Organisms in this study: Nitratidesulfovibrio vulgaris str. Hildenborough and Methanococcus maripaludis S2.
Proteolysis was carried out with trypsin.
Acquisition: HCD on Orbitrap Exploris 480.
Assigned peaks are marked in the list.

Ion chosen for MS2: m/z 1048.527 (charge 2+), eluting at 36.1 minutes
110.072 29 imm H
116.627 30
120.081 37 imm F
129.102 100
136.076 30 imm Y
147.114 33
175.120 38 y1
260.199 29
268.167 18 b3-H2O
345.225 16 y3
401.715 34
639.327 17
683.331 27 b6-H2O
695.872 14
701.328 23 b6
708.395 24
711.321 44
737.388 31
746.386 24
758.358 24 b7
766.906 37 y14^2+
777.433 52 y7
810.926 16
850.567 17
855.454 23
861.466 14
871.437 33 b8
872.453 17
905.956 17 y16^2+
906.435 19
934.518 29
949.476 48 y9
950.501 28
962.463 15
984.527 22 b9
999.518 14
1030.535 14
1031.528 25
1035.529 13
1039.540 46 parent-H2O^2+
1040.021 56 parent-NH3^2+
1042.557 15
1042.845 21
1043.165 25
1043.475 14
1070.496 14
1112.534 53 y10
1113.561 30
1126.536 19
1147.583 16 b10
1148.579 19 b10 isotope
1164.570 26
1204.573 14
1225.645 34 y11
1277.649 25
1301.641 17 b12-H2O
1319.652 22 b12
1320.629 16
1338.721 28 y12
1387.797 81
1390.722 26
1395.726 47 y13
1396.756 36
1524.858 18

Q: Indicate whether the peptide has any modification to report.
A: No, none.

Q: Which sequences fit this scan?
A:
1. VSVYDHGLLYGDGVFEGIR (99%)

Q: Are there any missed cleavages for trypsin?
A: There are none.

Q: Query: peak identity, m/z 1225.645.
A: m/z 1225.645 is identified as y11, representing the last 11 residues (LYGDGVFEGIR), charge 1+.

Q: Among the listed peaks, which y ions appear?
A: y1, y3, y7, y9, y10, y11, y12, y13, y14 and y16.